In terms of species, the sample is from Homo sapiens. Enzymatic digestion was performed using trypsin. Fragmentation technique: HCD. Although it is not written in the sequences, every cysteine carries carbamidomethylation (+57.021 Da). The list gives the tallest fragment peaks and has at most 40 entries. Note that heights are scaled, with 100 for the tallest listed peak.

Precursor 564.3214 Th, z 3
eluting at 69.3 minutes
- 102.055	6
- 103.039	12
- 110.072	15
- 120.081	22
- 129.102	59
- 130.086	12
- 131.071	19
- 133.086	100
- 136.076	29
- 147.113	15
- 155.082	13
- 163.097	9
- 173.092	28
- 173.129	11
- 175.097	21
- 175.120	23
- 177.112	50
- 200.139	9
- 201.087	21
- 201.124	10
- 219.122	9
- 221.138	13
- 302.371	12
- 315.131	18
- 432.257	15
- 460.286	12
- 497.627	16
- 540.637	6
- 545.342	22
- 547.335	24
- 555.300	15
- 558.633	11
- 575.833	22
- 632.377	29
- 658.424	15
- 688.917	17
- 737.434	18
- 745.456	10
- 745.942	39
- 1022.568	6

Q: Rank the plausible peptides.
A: AENLLKNYSLLKER - firm

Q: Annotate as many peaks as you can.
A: 175.120 y1+ +R; 432.257 y3+ +KE; 545.342 y4+ +L; 658.424 y5+ +L; 745.456 y6+ +S; 1022.568 y8+ +NY; 575.833 y9++ +K; 632.377 y10++ +L; 688.917 y11++ +L; 745.942 y12++ +N; 497.627 y12+++; 201.087 b2+ +AE; 315.131 b3+ +N; 737.434 y12-NH3++; 173.092 a2+; 102.055 immonium E; 136.076 immonium Y